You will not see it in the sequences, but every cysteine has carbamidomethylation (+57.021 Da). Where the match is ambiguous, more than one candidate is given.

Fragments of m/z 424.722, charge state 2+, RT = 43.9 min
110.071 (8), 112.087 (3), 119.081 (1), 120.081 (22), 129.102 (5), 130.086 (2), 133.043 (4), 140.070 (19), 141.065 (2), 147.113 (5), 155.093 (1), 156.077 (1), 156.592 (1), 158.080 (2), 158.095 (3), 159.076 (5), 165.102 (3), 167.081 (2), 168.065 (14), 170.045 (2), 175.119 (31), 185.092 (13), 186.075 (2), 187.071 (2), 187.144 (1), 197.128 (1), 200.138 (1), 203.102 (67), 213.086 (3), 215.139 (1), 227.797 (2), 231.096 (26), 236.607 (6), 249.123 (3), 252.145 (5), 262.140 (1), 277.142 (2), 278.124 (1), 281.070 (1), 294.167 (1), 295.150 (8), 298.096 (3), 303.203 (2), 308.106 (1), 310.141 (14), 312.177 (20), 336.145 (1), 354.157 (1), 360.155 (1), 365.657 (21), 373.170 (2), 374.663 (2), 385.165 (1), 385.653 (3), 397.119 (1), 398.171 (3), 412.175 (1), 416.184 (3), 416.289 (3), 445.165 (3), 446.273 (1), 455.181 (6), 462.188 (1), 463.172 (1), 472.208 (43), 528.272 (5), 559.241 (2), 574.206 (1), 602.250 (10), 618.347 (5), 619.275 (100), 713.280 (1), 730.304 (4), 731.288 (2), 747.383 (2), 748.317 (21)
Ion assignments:
y1: 147.11
y3: 303.20
y4: 416.29
y6: 618.35
y7: 747.38
b2: 231.10
y1-H2O: 129.10
y1-NH3: 130.09
b2-H2O: 213.09
a2: 203.10
Best hit: TESDLGVK [65%] or something unlisted [35%]

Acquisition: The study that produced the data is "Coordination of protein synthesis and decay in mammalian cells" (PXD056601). This sample is of Mus musculus origin. Proteins were subjected to digestion with trypsin. Mass spectrometer: Orbitrap Exploris 480. Fragmentation method: HCD.